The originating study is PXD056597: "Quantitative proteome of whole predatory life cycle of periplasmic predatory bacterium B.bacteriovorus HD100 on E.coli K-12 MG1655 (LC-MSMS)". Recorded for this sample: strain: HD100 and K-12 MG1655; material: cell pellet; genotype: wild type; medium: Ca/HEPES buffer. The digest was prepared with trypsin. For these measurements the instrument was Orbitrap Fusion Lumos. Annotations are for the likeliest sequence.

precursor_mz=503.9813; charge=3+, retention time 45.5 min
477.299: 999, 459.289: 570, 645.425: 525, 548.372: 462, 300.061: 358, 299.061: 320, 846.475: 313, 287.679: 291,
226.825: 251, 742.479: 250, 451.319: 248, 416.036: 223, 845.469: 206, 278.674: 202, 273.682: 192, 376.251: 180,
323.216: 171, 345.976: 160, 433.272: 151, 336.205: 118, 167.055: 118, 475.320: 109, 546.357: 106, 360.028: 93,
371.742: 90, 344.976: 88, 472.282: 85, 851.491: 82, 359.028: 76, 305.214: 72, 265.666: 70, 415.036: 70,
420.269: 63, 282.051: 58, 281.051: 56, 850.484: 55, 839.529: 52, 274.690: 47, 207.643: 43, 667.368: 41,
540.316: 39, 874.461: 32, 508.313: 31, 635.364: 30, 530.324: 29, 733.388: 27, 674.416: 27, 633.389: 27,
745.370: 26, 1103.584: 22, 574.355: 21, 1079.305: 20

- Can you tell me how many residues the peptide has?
  Residues: 9.

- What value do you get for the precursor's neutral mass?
  Neutral mass = 3 × (m/z − 1.00728) = 1508.922 Da.

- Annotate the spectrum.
  y1+ (451.32); y2+ (548.37); y2++ (274.69); y3+ (645.43); y3++ (323.22); y4+ (742.48); y4++ (371.74); y5+ (839.53); y5++ (420.27); b1+ (376.25); b2+ (477.30); b3+ (574.36); b2-H2O+ (459.29); a3+ (546.36); cleaved tag (305.21)

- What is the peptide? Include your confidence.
  [+304.2071]-ATPPPPPPK[+304.2071]
Match confidence: 0.99

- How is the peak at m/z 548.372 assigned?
  m/z 548.372 is y2+: the last 2 residues (PK), charge 1+.

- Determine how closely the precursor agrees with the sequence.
  Expected m/z 503.9810; deviation +0.6 ppm.

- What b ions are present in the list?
  b1, b2 and b3.

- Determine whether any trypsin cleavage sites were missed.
  Zero.